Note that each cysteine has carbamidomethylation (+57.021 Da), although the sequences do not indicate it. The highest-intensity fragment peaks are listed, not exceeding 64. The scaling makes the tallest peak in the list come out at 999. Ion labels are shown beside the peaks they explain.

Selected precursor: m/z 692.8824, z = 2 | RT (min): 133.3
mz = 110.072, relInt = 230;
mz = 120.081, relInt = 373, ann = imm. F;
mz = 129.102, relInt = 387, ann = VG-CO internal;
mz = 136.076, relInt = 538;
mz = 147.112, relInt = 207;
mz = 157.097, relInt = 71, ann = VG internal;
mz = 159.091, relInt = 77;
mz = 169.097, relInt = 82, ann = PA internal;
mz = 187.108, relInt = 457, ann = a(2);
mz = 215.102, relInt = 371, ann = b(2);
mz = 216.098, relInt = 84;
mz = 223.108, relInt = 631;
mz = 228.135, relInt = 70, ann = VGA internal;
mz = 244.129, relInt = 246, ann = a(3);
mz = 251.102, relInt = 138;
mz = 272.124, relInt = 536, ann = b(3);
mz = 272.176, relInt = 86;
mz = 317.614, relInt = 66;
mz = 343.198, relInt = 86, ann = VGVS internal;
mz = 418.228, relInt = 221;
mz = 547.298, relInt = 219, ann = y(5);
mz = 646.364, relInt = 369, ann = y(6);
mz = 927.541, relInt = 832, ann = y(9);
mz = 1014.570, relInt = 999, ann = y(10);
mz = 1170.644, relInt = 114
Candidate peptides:
* DVGVSPAIVGAFPR: secure, 99%
Modifications: none; Calculated monoisotopic mass: 1383.7510 Da; Precursor mass error: -0.6 ppm; Explained intensity: 68%; Cleavages seen: 6 of 13; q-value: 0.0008; Observed mass: 1383.750 Da; Order not fixed by the main ion series: D1-V2, P6-I8, G10-R14

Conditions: Enzymatic digestion was performed using trypsin. The instrument in this experiment was Q Exactive.